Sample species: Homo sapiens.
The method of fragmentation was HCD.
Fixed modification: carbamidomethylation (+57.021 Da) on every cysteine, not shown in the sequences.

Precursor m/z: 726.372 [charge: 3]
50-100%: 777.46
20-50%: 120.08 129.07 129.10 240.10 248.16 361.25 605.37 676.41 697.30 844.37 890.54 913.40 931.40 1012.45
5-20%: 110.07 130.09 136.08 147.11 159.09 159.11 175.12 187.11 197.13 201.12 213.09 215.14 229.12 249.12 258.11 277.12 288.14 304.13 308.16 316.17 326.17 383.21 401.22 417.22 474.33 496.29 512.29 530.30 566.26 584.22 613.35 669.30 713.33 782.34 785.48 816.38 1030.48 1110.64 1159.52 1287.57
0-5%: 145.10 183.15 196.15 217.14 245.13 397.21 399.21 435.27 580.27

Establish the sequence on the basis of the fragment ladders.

The 3+ precursor at m/z 726.372 corresponds to a neutral mass of 2176.094 Da.

Beginning at water plus a proton (19.018), read the y ions from the C-terminus:
y1 147.11: +128.09 = K
y2 248.16: +101.05 = T
y3 361.25: +113.09 = L/I
y4 474.33: +113.08 = L/I
y5 605.37: +131.04 = M
y6 676.41: +71.04 = A
y7 777.46: +101.05 = T
y8 890.54: +113.08 = L/I
Delta mass, final y ion to intact peptide (MH+): 1286.56 = a stretch that the mass alone does not identify

b ions read from the N-terminal end; the starting point is a proton (1.007):
b? 584.22: +583.21 = a stretch that the mass alone does not identify
b? 697.30: +113.08 = L/I
b? 844.37: +147.07 = F
b? 931.40: +87.03 = S
b? 1030.48: +99.08 = V
b? 1159.52: +129.04 = E
b? 1287.57: +128.05 = Q

So far the sequence reads [583.21]LFSVEQLTAMLLTK, with masses in place of the unread parts. L = Leu or Ile.

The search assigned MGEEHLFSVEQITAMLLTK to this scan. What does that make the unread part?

- MGEEH: calculated 583.206, observed 583.21
Whole peptide: calculated 2176.091 Da, measured 2176.094.

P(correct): 99%
Fragment assignments:
* 147.11 = y1
* 248.16 = y2
* 361.25 = y3
* 474.33 = y4
* 605.37 = y5
* 676.41 = y6
* 777.46 = y7
* 890.54 = y8
* 584.22 = b5
* 697.30 = b6
* 844.37 = b7
* 931.40 = b8
* 1030.48 = b9
* 1159.52 = b10
* 1287.57 = b11
* 129.10 = y1-H2O
* 130.09 = y1-NH3
* 913.40 = b8-H2O
* 1012.45 = b9-H2O
* 669.30 = a6
* 816.38 = a7
* 159.11 = int. SV-CO
* 187.11 = int. SV
* 197.13 = int. IT-H2O
* 201.12 = int. VE-CO
* 215.14 = int. IT
* 217.14 = int. ML-CO
* 229.12 = int. VE
* 240.10 = int. EQ-H2O
* 245.13 = int. ML
* 258.11 = int. EQ
* 304.13 = int. TAM
* 316.17 = int. AML
* 417.22 = int. ITAM
* 110.07 = immonium H
* 120.08 = immonium F